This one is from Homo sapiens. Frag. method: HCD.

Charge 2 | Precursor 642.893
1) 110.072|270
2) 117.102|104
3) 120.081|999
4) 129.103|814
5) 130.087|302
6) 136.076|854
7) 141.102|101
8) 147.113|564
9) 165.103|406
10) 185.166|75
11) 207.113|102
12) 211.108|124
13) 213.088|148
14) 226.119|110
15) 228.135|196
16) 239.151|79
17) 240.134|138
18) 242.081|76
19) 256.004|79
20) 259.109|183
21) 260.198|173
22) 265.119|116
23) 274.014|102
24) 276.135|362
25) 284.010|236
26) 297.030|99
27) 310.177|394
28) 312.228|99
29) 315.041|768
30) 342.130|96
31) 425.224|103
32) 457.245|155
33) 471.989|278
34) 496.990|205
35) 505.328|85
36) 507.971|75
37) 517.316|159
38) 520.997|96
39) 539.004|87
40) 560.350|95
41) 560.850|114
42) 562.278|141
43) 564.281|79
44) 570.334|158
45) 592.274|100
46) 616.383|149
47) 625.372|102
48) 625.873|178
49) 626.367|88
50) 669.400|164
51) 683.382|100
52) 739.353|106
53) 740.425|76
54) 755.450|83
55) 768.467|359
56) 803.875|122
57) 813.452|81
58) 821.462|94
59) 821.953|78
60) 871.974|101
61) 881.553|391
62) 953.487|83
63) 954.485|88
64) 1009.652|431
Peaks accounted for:
mz,ion
147.113,y1
310.177,y2
457.245,y3
570.334,y4
669.400,y5
768.467,y6
881.553,y7
1009.652,y8
505.328,y8(2+)
276.135,b2
517.316,b4
616.383,b5
129.103,y1-18
130.087,y1-17
259.109,b2-17
312.228,internal IVV
120.081,immonium F
136.076,immonium Y
Candidates:
1. FQKIVVLFYK, 0.99
Chemical formula: C66H101N13O13
Calculated mass: 1283.7642 Da
Explained intensity: 51%
Backbone bonds with an ion: 8 of 9
Measured neutral mass: 1283.771 Da